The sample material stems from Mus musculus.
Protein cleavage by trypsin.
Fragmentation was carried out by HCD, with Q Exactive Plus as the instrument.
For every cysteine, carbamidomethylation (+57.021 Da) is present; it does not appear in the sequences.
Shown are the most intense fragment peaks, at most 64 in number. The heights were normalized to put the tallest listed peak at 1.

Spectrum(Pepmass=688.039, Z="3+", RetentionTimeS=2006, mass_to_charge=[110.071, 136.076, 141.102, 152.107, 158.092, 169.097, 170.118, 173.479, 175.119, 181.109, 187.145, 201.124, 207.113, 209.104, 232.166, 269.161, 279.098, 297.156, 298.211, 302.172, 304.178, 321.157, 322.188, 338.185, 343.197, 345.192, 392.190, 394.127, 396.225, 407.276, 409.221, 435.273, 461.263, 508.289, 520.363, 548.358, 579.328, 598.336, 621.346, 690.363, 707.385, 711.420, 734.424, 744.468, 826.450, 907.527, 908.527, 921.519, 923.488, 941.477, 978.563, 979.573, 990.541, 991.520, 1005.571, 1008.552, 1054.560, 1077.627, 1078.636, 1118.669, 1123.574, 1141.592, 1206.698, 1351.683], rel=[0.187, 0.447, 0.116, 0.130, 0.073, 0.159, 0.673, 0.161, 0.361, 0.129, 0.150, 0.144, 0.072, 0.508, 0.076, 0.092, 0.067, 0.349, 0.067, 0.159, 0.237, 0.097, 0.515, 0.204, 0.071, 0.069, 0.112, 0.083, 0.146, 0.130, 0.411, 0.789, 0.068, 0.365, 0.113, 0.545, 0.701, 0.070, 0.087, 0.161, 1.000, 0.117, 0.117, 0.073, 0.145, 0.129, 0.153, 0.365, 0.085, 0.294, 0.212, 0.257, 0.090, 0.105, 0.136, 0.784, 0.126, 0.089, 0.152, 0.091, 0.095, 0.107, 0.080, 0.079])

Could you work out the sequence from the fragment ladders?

With a charge of 3+, the precursor at m/z 688.039 amounts to 2061.095 Da as a neutral molecule.

From the C-terminus, the y series, with water plus one proton (19.018) as its origin:
y1 175.119: +156.101 = R
y2 338.185: +163.066 = Y
y3 409.221: +71.036 = A
y4 508.289: +99.068 = V
y5 579.328: +71.039 = A
y6 707.385: +128.057 = Q
y 921.519: +214.134 = perhaps L/I + T (order unknown)
y 1008.552: +87.033 = S
y 1351.683: +343.131 = an open gap
From the end of the y ladder to the whole peptide (MH+): 710.42 = an open gap

b-ion series, N-terminus onward, starting at 1.007 (a proton):
b2 209.104: +208.097 = perhaps A + H (order unknown)
b3 322.188: +113.084 = L/I
b4 435.273: +113.085 = L/I
b5 548.358: +113.085 = L/I
b6 711.420: +163.062 = Y
b7 826.450: +115.030 = D
b8 941.477: +115.027 = D
b9 1054.560: +113.083 = L/I
b10 1141.592: +87.032 = S

What the steps support is [208.097]LLLYDDLS[214.134]QAVAYR; they leave the rest open. L = Leu or Ile.

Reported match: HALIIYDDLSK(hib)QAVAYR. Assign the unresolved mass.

The gap of 208.097 is HA, calculated 208.096.
The gap of 214.134 is K(hib), calculated 214.132.
Whole peptide: calculated 2061.089 Da, measured 2061.095.

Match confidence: highly likely
Assignments: [(110.071, "immonium H"), (136.076, "immonium Y"), (158.092, "y1-NH3"), (175.119, "y1"), (181.109, "a2"), (201.124, "int(LS)"), (209.104, "b2"), (279.098, "int(YD)"), (298.211, "int(ALI)"), (302.172, "int(SK(hib))"), (304.178, "b3-H2O"), (321.157, "y2-NH3"), (322.188, "b3"), (338.185, "y2"), (343.197, "int(K(hib)Q)"), (392.190, "y3-NH3"), (394.127, "int(YDD)"), (407.276, "a4"), (409.221, "y3"), (435.273, "b4"), (461.263, "y7++"), (508.289, "y4"), (520.363, "a5"), (548.358, "b5"), (579.328, "y5"), (690.363, "y6-NH3"), (707.385, "y6"), (711.420, "b6"), (826.450, "b7"), (921.519, "y7"), (941.477, "b8"), (990.541, "y8-H2O"), (991.520, "y8-NH3"), (1008.552, "y8"), (1054.560, "b9"), (1123.574, "b10-H2O"), (1141.592, "b10"), (1351.683, "y11")]